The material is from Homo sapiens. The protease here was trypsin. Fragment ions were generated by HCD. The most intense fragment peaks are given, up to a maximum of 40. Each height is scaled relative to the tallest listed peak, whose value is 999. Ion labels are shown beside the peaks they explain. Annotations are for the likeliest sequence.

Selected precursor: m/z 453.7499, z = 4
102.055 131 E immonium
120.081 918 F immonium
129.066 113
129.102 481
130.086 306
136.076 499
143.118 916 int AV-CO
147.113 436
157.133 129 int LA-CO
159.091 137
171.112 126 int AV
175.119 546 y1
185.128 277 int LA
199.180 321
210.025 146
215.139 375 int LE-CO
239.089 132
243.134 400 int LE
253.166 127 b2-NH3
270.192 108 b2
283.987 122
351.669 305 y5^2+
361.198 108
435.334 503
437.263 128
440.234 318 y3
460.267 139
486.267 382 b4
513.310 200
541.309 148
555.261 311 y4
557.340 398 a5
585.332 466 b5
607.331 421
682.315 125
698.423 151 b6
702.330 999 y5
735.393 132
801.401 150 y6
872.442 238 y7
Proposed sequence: LRDTVLELAVFDQHR
ID confidence: near certain, 99%
Not ruled out: none
Mods: none | Formula: C80H130N24O24 | Calculated mass: 1810.9690 Da